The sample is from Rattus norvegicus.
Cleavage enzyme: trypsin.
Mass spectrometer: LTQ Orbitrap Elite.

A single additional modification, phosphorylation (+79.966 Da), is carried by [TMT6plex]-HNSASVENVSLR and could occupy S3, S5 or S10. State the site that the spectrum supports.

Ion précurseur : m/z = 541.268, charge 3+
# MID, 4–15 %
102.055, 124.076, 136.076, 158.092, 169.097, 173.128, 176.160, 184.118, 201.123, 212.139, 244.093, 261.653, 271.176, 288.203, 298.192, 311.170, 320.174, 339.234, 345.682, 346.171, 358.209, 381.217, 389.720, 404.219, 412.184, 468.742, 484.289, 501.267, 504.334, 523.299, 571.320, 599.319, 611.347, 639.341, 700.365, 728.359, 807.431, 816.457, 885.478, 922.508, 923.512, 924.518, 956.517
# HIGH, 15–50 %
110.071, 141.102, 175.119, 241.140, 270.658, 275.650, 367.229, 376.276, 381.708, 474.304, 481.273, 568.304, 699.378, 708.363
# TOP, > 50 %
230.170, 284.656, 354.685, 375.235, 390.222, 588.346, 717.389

S5 accounts for b3 2+ at 284.656, b3 at 568.304 and b4 at 639.341, which S3 cannot do. A fit to y3 at 375.235, y5 at 588.346 and y6 at 717.389 is obtained with S5 and not with S10. The site is S5, that is, [TMT6plex]-HNSAS[Phospho]VENVSLR.

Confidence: 0.99
Matched peaks: 102.055 Imm-E, 110.071 Imm-H, 158.092 y1-NH3, 173.128 SL-CO internal, 175.119 y1, 184.118 b1 2+, 201.123 SL internal, 230.170 cleaved tag, 241.140 b2 2+, 244.093 EN internal, 271.176 y2-NH3, 275.650 b3-H2O 2+, 284.656 b3 2+, 288.203 y2, 311.170 b4-H2O 2+, 320.174 b4 2+, 339.234 a1, 354.685 b5-H3PO4 2+, 358.209 y3-NH3, 367.229 b1, 375.235 y3, 404.219 b6-H3PO4 2+, 468.742 b7-H3PO4 2+, 474.304 y4, 481.273 b2, 568.304 b3, 571.320 y5-NH3, 588.346 y5, 611.347 a4, 639.341 b4, 699.378 y6-H2O, 700.365 y6-NH3, 708.363 b5-H3PO4, 717.389 y6, 807.431 b6-H3PO4, 816.457 y7, 885.478 y8-H3PO4, 956.517 y9-H3PO4